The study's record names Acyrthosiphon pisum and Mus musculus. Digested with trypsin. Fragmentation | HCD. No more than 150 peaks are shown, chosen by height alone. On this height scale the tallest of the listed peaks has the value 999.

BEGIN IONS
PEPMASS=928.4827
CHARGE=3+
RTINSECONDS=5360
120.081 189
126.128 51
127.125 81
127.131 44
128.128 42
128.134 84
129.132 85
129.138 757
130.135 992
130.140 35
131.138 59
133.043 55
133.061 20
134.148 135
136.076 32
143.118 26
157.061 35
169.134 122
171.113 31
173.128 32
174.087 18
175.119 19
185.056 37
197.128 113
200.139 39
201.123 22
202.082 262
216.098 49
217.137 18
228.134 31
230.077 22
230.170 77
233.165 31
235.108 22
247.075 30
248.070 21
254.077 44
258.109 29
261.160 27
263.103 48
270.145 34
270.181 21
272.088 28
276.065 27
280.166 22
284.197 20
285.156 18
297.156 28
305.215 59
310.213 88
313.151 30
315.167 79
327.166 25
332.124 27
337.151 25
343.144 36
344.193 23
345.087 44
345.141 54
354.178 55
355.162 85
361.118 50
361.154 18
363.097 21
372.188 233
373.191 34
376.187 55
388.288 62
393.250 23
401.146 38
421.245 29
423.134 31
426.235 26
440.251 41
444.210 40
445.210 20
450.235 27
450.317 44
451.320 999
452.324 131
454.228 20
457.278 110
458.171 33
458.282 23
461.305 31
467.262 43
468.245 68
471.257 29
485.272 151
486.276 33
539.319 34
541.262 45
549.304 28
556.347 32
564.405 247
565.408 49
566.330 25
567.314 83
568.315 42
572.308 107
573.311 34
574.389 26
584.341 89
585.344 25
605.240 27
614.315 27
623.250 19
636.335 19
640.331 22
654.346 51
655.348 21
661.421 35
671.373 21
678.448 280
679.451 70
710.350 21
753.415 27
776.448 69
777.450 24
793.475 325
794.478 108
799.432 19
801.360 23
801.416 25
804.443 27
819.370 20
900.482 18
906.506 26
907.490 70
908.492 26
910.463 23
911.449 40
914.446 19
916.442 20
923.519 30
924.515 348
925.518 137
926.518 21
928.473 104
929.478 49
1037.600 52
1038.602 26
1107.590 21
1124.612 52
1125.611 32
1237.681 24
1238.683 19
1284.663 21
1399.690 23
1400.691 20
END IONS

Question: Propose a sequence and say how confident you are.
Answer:
#1 SNIGIVSQEPVLFDC(+57.02)SIMDNIK(+304.21), 0.99

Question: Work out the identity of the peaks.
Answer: 451.32 = y1 +K(+304.21); 564.41 = y2 +I; 678.45 = y3 +N; 793.48 = y4 +D; 924.52 = y5 +M; 1037.60 = y6 +I; 1284.66 = y8 +C(+57.02)S; 1399.69 = y9 +D; 202.08 = b2 +SN; 315.17 = b3 +I; 372.19 = b4 +G; 485.27 = b5 +I; 584.34 = b6 +V; 671.37 = b7 +S; 799.43 = b8 +Q; 1237.68 = b12; 661.42 = y3-NH3; 776.45 = y4-NH3; 906.51 = y5-H2O; 907.49 = y5-NH3; 185.06 = b2-NH3; 297.16 = b3-H2O; 354.18 = b4-H2O; 355.16 = b4-NH3; 467.26 = b5-H2O; 468.25 = b5-NH3; 566.33 = b6-H2O; 567.31 = b6-NH3; 654.35 = b7-NH3; 910.46 = b9-H2O; 911.45 = b9-NH3; 174.09 = a2; 344.19 = a4; 457.28 = a5; 556.35 = a6; 143.12 = int IG-CO; 169.13 = int PV-CO; 171.11 = int IG; 173.13 = int SI-CO; 197.13 = int PV; 200.14 = int NI-CO; 201.12 = int SI; 216.10 = int SQ; 228.13 = int NI; 230.08 = int DN; 233.17 = int LF-CO; 235.11 = int FD-CO; 247.08 = int MD; 248.07 = int C(+57.02)S; 258.11 = int QE; 261.16 = int LF; 263.10 = int FD; 270.18 = int GIV; 276.07 = int DC(+57.02); 284.20 = int IGI; 285.16 = int NIG; 310.21 = int PVL; 343.14 = int C(+57.02)SI-H2O; 345.09 = int DC(+57.02)S-H2O; 345.14 = int SQE; 361.12 = int MDN; 361.15 = int C(+57.02)SI; 363.10 = int DC(+57.02)S; 376.19 = int LFD; 423.13 = int FDC(+57.02); 444.21 = int VSQE; 454.23 = int QEPV; 572.31 = int PVLFD; 120.08 = Imm-F; 133.04 = Imm-C(cam); 305.22 = whole tag; 126.13 = reporter; 127.13 = reporter; 127.13 = reporter; 128.13 = reporter; 128.13 = reporter; 129.13 = reporter; 129.14 = reporter; 130.14 = reporter; 130.14 = reporter; 131.14 = reporter; 134.15 = reporter; 373.19 = b4 iso1; 445.21 = int VSQE iso1; 452.32 = y1 iso1; 458.28 = a5 iso1; 486.28 = b5 iso1; 565.41 = y2 iso1; 568.32 = b6-NH3 iso1; 573.31 = int PVLFD iso1; 585.34 = b6 iso1; 655.35 = b7-NH3 iso1; 679.45 = y3 iso1; 777.45 = y4-NH3 iso1; 794.48 = y4 iso1; 908.49 = y5-NH3 iso1; 925.52 = y5 iso1; 926.52 = y5 iso2; 1038.60 = y6 iso1; 1238.68 = b12 iso1; 1400.69 = y9 iso1

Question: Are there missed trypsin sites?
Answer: It has none.

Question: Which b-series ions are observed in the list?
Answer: b2, b3, b4, b5, b6, b7, b8 and b12.

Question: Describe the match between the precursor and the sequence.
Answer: That is an error of +2.0 ppm, since the calculated m/z is 928.4808.

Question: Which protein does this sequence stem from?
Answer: Bile salt export pump (Abcb11, Q9QY30, Mus musculus), residues 1154 to 1175.